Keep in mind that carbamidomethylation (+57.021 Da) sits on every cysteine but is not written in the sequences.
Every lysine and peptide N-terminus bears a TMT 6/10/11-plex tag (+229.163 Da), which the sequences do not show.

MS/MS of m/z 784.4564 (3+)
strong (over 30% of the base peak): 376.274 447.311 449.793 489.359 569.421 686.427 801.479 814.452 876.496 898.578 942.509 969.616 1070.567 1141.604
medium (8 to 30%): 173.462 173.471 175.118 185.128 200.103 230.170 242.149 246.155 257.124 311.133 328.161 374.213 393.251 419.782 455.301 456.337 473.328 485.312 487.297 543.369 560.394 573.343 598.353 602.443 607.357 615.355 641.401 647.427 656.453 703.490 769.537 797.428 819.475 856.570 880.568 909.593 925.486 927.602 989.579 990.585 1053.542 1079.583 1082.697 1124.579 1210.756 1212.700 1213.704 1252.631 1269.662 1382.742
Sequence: LTELVLALQAQQQAQLQAR
Reliability: 0.99
Modified residues: only the fixed ones
Monoisotopic mass: 2350.3535 Da
Error: -2.6 ppm
Share of listed intensity explained: 53%
Bond coverage: 14 of 18
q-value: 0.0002
Protein match: Calcium channel YVC1-like C-terminal transmembrane domain-containing protein (CTHT_0036450, G0S7D3)
Protein positions: 697-715
Taxon: Chaetomium thermophilum
Neutral mass: 2350.347 Da
Fragment annotation:
y1: 175.118
internal LA: 185.128
internal QA: 200.103
intact tag: 230.170
internal LQ: 242.149
y2: 246.155
internal QQ: 257.124
internal QAQ: 328.161
y3: 374.213
y4: 487.297
b3: 573.343
y5: 615.355
b4: 686.427
y7-NH3: 797.428
y7: 814.452
b6-H2O: 880.568
b6: 898.578
y8-NH3: 925.486
y8: 942.509
b7: 969.616
y9-NH3: 1053.542
y9: 1070.567
b8: 1082.697
y10-NH3: 1124.579
y10: 1141.604
b9: 1210.756
y11-NH3: 1252.631
y11: 1269.662
y12: 1382.742

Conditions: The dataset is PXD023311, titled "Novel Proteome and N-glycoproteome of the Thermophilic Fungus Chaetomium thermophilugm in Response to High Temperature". The sample material stems from Thermochaetoides thermophila. Digestion protease: trypsin. Setup: Q Exactive Plus, HCD.